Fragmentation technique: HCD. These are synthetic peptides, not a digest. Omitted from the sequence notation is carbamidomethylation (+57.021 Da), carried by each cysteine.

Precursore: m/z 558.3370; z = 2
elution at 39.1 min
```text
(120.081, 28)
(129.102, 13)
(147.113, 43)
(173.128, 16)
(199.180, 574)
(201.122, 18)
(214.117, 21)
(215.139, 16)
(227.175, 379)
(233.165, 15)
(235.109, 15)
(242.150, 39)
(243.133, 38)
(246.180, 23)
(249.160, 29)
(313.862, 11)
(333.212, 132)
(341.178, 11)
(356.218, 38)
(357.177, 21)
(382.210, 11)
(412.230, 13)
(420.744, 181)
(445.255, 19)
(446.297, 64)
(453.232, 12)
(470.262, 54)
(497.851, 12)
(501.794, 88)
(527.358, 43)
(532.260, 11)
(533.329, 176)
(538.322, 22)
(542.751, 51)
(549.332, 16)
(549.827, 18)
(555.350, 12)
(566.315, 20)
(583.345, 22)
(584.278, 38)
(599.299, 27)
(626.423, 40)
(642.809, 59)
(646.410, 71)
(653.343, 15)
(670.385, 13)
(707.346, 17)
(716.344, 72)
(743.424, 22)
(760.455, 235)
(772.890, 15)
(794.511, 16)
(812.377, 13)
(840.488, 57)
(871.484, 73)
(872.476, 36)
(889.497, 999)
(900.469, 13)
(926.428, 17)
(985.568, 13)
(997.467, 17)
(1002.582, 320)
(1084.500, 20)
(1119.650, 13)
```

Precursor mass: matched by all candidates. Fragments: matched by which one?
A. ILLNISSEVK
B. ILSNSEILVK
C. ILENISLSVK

The peptide is ILENISLSVK (C). Count of matched b and y ions: 7 for A, 7 for B and 15 for C.

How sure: confident, 99%
Annotation: y1 at 147.113, y2 at 246.180, y3 at 333.212, y4 at 446.297, y5 at 533.329, y6 at 646.410, y7 at 760.455, y8 at 889.497, y8^2 at 445.255, y9 at 1002.582, y9^2 at 501.794, b2 at 227.175, b3 at 356.218, b4 at 470.262, b5 at 583.345, y1-18 at 129.102, y7-17 at 743.424, y8-18 at 871.484, y8-17 at 872.476, b4-17 at 453.232, b5-17 at 566.315, a2 at 199.180, a5 at 555.350, parent-18^2 at 549.332, parent-17^2 at 549.827, internal IS-28 at 173.128, internal IS at 201.122, internal LE-28 at 215.139, internal LE at 243.133, internal LEN at 357.177
Looks chimeric with: GALFSLSANDIGDGAHK (3+), giving b3 at 242.150, y4 at 412.230, y6 at 584.278, y9 at 926.428, y10 at 997.467, y11 at 1084.500